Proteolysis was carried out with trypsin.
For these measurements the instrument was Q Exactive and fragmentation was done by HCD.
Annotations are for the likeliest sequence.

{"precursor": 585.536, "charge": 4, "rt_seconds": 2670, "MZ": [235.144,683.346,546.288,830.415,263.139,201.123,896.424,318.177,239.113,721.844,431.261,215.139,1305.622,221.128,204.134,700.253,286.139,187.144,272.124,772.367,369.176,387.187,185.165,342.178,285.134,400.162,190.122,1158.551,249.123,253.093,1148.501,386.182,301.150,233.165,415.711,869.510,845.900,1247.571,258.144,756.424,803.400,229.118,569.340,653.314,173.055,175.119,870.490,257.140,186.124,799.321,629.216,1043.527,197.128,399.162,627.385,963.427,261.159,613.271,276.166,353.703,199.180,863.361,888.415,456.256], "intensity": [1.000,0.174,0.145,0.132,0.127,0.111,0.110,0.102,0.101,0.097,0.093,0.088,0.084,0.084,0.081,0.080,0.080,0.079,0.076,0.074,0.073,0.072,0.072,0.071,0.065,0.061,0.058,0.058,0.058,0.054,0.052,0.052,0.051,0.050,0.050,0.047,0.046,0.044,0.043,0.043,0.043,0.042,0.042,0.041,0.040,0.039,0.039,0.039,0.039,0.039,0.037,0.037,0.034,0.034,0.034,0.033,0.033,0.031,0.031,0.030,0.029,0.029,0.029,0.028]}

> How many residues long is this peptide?
20 amino acid residues.

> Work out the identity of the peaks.
- y2 +GK, 204.134
- y3 +N, 318.177
- y4 +L, 431.261
- y5 +D, 546.288
- y6 +H, 683.346
- y6++, 342.178
- y7 +F, 830.415
- y7++, 415.711
- y9 +NV, 1043.527
- y10 +D, 1158.551
- y11 +F, 1305.622
- y11++, 653.314
- y12++ +H, 721.844
- y13++ +T, 772.367
- y14++ +F, 845.900
- y15++ +T, 896.424
- b2 +YV, 263.139
- y2-H2O, 186.124
- y3-NH3, 301.150
- b15-H2O++, 888.415
- a2, 235.144
- internal-GD, 173.055
- internal-IT-CO, 187.144
- internal-IT-H2O, 197.128
- internal-DI-CO, 201.123
- internal-IT, 215.139
- internal-TF-CO, 221.128
- internal-DI, 229.118
- internal-TH, 239.113
- internal-TF, 249.123
- internal-HD, 253.093
- internal-HF-CO, 257.140
- internal-VGD, 272.124
- internal-HF, 285.134
- internal-GDI, 286.139
- internal-FTH, 386.182
- internal-GDIT, 387.187
- internal-HFD, 400.162

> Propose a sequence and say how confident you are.
#1 YVGDITFTHFDNVFHDLNGK 99%

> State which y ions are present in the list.
y2, y3, y4, y5, y6, y7, y9, y10, y11, y12, y13, y14 and y15.

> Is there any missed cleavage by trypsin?
No.